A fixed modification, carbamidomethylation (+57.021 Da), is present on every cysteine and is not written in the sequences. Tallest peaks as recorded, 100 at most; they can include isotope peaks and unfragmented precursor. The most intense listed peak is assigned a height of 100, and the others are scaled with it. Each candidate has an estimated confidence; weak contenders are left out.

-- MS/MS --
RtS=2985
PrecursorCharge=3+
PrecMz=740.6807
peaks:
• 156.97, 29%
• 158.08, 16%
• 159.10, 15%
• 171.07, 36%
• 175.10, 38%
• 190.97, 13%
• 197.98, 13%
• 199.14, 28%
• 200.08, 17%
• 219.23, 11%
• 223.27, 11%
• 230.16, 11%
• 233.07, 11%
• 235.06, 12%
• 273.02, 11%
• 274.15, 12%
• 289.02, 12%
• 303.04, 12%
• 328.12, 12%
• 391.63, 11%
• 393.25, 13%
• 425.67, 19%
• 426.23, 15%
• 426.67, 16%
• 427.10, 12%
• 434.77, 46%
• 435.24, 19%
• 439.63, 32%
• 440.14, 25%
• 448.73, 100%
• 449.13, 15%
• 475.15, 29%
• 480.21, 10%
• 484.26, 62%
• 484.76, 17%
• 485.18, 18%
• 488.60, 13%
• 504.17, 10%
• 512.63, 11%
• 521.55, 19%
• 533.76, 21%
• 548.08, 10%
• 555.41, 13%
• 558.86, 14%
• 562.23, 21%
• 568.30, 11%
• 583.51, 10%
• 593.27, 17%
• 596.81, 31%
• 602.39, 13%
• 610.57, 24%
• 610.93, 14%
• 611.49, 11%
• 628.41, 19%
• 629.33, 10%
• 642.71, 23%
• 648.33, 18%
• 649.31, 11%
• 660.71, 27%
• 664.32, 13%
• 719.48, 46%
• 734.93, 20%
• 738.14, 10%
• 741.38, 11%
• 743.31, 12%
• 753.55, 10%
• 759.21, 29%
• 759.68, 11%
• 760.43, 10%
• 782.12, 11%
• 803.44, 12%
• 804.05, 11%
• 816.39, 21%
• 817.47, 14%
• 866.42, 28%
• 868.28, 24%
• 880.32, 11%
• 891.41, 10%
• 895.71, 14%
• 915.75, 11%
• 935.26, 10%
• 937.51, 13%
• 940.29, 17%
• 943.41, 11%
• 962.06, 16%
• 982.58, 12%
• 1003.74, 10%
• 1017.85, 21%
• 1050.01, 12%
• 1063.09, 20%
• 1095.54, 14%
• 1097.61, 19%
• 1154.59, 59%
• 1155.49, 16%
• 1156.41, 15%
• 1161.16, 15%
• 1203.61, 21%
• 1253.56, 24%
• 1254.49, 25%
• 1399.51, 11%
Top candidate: DTGERLSHAVGCAFAACLER
Chance of being right: 99%
Calculated monoisotopic mass: 2219.0212 Da
Precursor mass error: -0.4 ppm
Backbone bonds with an ion: 11 of 19
From protein: Protein numb homolog (NUMB, P49757)
Taxon: Homo sapiens
Neutral mass: 2219.020 Da
Order taken from the database: D1-G3, E4-S7, A16-E19
Assigned peaks:
m/z 448.73: b8++
m/z 484.26: b9++
m/z 1154.59: y10
m/z 719.48: y6
m/z 175.10: y1
m/z 759.21: b7
m/z 866.42: y7
m/z 199.14: b2-H2O
m/z 1253.56: y11
m/z 562.23: b11++
m/z 533.76: b10++
m/z 734.93: parent-H2O+++
m/z 1097.61: y9
m/z 648.33: y5
m/z 1155.49: y10 isotope
m/z 937.51: y8
m/z 274.15: b3

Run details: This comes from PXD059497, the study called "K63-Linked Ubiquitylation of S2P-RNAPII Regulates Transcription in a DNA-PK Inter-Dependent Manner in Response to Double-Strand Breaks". Source species: Homo sapiens. Recorded for this sample: strain: U2OS; material: cell lysate immunoprecipitate; treatment: neocarzinostatin; time: 2 h; antibody: S2P-RNAPII; extract: immunoprecipitation, on-bead digestion. The peptides come from proteins digested with trypsin. Acquisition details: instrument Orbitrap Fusion Lumos, fragmentation HCD. Fragment tolerance: 0.5 m/z.